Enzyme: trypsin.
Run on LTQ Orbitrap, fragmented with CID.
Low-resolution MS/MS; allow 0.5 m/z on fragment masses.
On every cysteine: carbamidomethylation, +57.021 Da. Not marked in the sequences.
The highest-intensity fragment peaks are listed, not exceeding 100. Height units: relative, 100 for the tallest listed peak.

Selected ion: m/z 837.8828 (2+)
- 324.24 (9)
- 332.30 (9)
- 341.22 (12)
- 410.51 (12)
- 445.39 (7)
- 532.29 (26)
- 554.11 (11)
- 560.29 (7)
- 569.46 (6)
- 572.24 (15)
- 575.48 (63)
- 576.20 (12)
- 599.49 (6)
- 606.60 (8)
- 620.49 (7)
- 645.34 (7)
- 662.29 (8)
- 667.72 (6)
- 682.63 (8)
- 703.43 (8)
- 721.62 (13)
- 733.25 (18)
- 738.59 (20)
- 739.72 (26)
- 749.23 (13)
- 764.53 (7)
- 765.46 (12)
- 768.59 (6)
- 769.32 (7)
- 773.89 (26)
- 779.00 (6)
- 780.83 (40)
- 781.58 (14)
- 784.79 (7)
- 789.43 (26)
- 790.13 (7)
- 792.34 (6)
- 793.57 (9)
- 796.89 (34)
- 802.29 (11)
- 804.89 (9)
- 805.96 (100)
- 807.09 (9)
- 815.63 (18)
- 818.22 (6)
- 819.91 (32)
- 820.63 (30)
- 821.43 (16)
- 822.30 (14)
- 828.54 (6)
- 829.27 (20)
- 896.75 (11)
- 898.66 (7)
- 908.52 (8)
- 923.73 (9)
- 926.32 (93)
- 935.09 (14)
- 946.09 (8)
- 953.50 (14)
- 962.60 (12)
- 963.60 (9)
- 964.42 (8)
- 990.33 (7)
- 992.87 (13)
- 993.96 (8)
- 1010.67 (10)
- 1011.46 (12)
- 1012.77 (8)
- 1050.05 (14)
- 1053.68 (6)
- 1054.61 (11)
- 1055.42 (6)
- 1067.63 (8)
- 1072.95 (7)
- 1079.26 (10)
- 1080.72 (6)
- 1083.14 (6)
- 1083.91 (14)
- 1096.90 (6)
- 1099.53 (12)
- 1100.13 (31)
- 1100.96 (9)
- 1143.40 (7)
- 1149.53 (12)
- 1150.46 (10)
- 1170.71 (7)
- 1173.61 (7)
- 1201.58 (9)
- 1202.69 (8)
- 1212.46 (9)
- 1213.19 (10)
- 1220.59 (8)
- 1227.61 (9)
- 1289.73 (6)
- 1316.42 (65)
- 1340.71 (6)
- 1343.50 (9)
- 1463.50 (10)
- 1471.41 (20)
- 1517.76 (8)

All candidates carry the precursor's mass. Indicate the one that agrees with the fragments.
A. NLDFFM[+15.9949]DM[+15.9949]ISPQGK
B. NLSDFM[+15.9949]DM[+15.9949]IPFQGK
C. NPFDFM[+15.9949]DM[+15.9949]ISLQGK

C, which is NPFDFM[+15.9949]DM[+15.9949]ISLQGK.

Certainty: firm
Assignments: y3 (332.30); y5 (532.29); y6 (645.34); y13^2+ (780.83); y7 (792.34); y9 (1054.61); y9 M+1 (1055.42); b9 (1143.40); y10 (1201.58); y10 M+1 (1202.69); b10-H2O (1212.46); y11 (1316.42); b11 (1343.50); y12 (1463.50); b12 (1471.41)